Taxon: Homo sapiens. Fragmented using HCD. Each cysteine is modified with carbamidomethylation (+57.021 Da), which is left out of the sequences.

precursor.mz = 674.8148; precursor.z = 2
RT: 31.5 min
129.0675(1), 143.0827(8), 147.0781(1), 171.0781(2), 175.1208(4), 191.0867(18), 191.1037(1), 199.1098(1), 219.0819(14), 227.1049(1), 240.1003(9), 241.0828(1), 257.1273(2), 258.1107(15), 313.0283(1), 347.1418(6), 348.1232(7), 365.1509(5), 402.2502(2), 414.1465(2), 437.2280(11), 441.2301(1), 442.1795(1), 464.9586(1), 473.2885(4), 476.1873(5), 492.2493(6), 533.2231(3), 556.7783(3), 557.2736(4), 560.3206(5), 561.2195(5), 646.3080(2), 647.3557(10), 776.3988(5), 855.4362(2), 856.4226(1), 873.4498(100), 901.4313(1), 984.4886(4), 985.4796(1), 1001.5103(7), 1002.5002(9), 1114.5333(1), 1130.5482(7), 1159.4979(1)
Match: SMQQ[Deamidated]PESSANIR
P(correct): 0.60
Other possibilities: SMQ[Deamidated]QPESSANIR (confidence 0.40)
The site of the modification is ambiguous.
Observed mass: 1347.615 Da
Identified fragments for the first candidate:
y1: 175.1208
a2: 191.0867
int Q[Deamidated]P-CO: 199.1098
b2: 219.0819
int Q[Deamidated]P: 227.1049
int QQ[Deamidated]: 258.1107
b3: 347.1418
y3: 402.2502
y8++: 437.2280
y4: 473.2885
b4: 476.1873
y10-H2O++: 556.7783
y10-NH3++: 557.2736
y5: 560.3206
y6: 647.3557
y7: 776.3988
y8-H2O: 855.4362
y8-NH3: 856.4226
y8: 873.4498
y9-H2O: 984.4886
y9: 1002.5002
y10: 1130.5482